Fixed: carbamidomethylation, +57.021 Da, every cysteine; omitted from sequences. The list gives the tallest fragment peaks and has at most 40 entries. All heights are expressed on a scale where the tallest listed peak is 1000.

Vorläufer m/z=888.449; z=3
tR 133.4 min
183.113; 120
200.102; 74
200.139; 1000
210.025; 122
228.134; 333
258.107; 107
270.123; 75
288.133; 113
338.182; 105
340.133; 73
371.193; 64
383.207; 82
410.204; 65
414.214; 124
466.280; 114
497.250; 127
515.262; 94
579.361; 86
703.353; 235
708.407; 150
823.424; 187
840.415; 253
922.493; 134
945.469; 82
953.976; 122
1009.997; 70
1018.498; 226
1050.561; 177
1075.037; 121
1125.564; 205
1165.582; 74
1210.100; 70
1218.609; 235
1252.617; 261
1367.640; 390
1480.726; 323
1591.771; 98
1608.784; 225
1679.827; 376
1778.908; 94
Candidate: NIWTIEQVAQLDSDQVDELKYR
Match confidence: near certain, 99%
Mods: none | Calculated monoisotopic mass: 2662.3239 Da | Backbone bonds with an ion: 19 of 21 | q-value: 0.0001 | Order not shown by the fragments: N1-I2, Y21-R22
Annotated peaks: {"200.139": "a2", "1367.640": "y11", "1679.827": "y14", "228.134": "b2", "1480.726": "y12", "1252.617": "y10", "840.415": "y14^2", "1218.609": "y20^2", "1018.498": "y17^2", "1608.784": "y13", "1125.564": "y19^2", "823.424": "y6", "1050.561": "y8", "708.407": "y5", "922.493": "y7", "497.250": "b4-18", "414.214": "b3", "953.976": "y16^2", "1075.037": "y18^2", "466.280": "y3", "288.133": "int WT", "258.107": "int EQ", "338.182": "y2", "1591.771": "y13-17", "1778.908": "y15", "515.262": "b4", "579.361": "y4", "945.469": "y16-17^2", "270.123": "int WT-18", "1165.582": "y9", "200.102": "int AQ", "1009.997": "y17-17^2", "1210.100": "y20-17^2", "371.193": "int IEQ"}

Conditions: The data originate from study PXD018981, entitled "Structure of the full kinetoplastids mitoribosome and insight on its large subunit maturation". Species listed for the study: Leishmania tarentolae and Trypanosoma cruzi cruzi. The protein sample was treated with trypsin for digestion. Instrument for these spectra: Q Exactive.